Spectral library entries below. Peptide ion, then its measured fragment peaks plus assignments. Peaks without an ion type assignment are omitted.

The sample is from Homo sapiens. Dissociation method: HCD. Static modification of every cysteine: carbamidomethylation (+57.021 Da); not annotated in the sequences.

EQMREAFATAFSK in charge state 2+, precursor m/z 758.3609
(971.483, 100) "y9"
(234.145, 69) "y2"
(129.102, 52) "y1-H2O"
(842.442, 52) "y8"
(771.402, 50) "y7"
(624.334, 45) "y6"
(147.113, 44) "y1"
(381.214, 36) "y3"
(553.300, 35) "y5"
(120.081, 33) "imm(F)"
(657.261, 22) "b5-NH3"
(749.856, 21) "precursor-NH3^2"
(674.284, 19) "b5"
(452.249, 19) "y4"
(130.086, 16) "y1-NH3"
(240.097, 13) "b2-H2O"
Match probability: 0.90

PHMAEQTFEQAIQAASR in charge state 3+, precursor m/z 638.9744
(532.282, 100) "y5"
(645.367, 83) "y6"
(716.401, 72) "y7"
(120.081, 67) "imm(F)"
(404.224, 56) "y4"
(795.341, 48) "b7"
(777.326, 42) "b7-H2O"
(973.508, 42) "y9"
(844.458, 41) "y8"
(635.774, 29) "b11^2"
(235.119, 28) "b2"
(333.185, 26) "y3"
(694.295, 25) "b6"
(1071.452, 24) "b9"
(389.170, 23) "b7-H2O^2"
(600.259, 22) "b10^2"
(258.106, 19) "int. EQ"
(942.401, 18) "b8"
(515.259, 17) "y5-NH3"
(536.230, 17) "b9^2"
(277.116, 16) "int. FE"
(413.727, 15) "y8-H2O^2"
(175.117, 14) "y1"
(1270.555, 14) "b11"
(566.235, 14) "b5"
(240.097, 13) "int. EQ-H2O"
(262.149, 13) "y2"
(827.427, 12) "y8-NH3"
(366.158, 11) "b3"
(955.489, 11) "y9-H2O"
(249.123, 7) "int. TF"
(1120.569, 7) "y10"
(514.274, 6) "y5-H2O"
(221.127, 6) "int. TF-CO"
(257.639, 6) "y5-H2O^2"
(398.175, 6) "b7^2"
(956.476, 6) "y9-NH3"
(627.266, 5) "b11-NH3^2"
(323.186, 5) "y6^2"
(924.392, 5) "b8-H2O"
(462.702, 5) "b8-H2O^2"
(591.749, 5) "b10-NH3^2"
(437.195, 4) "b4"
(200.103, 4) "int. QA"
(527.225, 4) "b9-H2O^2"
Match probability: 0.99

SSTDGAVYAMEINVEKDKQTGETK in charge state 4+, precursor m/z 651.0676
(992.494, 100) "y17^2"
(911.463, 92) "y16^2+i"
(875.444, 72) "y15^2"
(910.962, 71) "y16^2"
(136.077, 53) "imm(Y)"
(809.922, 52) "y14^2"
(688.858, 48) "y12^2"
(147.077, 41) "a2"
(745.409, 40) "y13^2"
(175.073, 35) "b2"
(244.094, 31) "int. DGA"
(1042.031, 24) "y18^2"
(248.162, 24) "y2"
(129.067, 23) "int. GA"
(345.142, 22) "int. TDGA"
(1163.593, 17) "y10"
(274.104, 16) "int. TDG"
(235.109, 16) "int. YA"
(228.136, 15) "int. IN"
(217.083, 15) "int. TD"
(800.919, 14) "y14-H2O^2"
(535.278, 13) "y5"
(261.093, 13) "int. ME"
(343.164, 13) "int. NVE"
(207.114, 13) "int. YA-CO"
(1106.056, 13) "y20^2"
(258.110, 12) "b3-H2O"
(631.836, 12) "y11^2"
(189.088, 11) "int. ST"
(129.103, 11) "y1-H2O"
(1034.550, 10) "y9"
(906.454, 10) "y8"
(618.273, 10) "b7"
(171.077, 10) "int. ST-H2O"
(173.056, 10) "int. DG"
(983.991, 10) "y17-NH3^2"
(244.131, 9) "int. KD"
(1376.710, 9) "y12"
Match probability: 0.99

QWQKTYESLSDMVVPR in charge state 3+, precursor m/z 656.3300
(803.412, 100) "y7"
(601.352, 47) "y5"
(716.381, 45) "y6"
(470.312, 43) "y4"
(371.242, 29) "y3"
(272.173, 24) "y2"
(1003.528, 20) "y9"
(136.076, 20) "imm(Y)"
(916.500, 13) "y8"
(175.120, 12) "y1"
(173.129, 11) "int. SL-CO"
(255.146, 10) "y2-NH3"
(201.125, 7) "int. SL"
(237.124, 7) "int. TY-CO"
(785.405, 7) "y7-H2O"
(1132.571, 6) "y10"
(265.120, 6) "int. TY"
(334.108, 5) "int. SDM"
(1397.686, 4) "y12+i"
(1295.646, 4) "y11"
(293.114, 4) "int. YE"
(1396.680, 4) "y12"
Match probability: 0.99